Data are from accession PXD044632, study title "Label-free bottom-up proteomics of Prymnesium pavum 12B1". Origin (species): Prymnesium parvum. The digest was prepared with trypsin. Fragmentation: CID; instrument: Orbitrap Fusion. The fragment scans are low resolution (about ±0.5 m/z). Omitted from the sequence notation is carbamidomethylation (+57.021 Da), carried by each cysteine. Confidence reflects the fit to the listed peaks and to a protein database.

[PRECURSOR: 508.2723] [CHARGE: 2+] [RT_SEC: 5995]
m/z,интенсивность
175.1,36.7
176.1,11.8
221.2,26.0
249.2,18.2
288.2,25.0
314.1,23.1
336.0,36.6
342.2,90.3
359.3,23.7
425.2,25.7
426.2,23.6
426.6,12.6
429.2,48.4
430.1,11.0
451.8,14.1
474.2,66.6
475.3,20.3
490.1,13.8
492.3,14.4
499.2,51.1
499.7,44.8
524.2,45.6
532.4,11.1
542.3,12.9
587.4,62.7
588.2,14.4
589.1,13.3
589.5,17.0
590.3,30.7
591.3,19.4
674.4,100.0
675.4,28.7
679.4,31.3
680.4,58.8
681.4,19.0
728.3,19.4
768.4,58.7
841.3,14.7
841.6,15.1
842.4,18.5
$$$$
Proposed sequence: (ac)-ADLSLDALR - 0.99
Modified residues: acetylation on the N-terminus
Chemical formula: C43H74N12O16
Monoisotopic mass: 1014.5346 Da
Matched intensity: 58%
Protein match: Anaphase-promoting complex subunit 6 (AB1Y20_000297, A0AB34K7T0)
Residues: 2-10
Protein's organism: Prymnesium parvum
Observed mass: 1014.530 Da
Residues whose order the peaks leave open: D2-L3
Peak labels: y6 at 674.4, b3 at 342.2, y4 at 474.2, y5 at 587.4, p-H2O^2 at 499.2, b4 at 429.2, b5-H2O at 524.2, y1 at 175.1, y6 isotope at 675.4, y2 at 288.2, y3 at 359.3, a3 at 314.1, y4 isotope at 475.3, b7 at 728.3, b8 at 841.6, y5 isotope at 588.2, y8^2 at 451.8, b5 at 542.3, b4 isotope at 430.1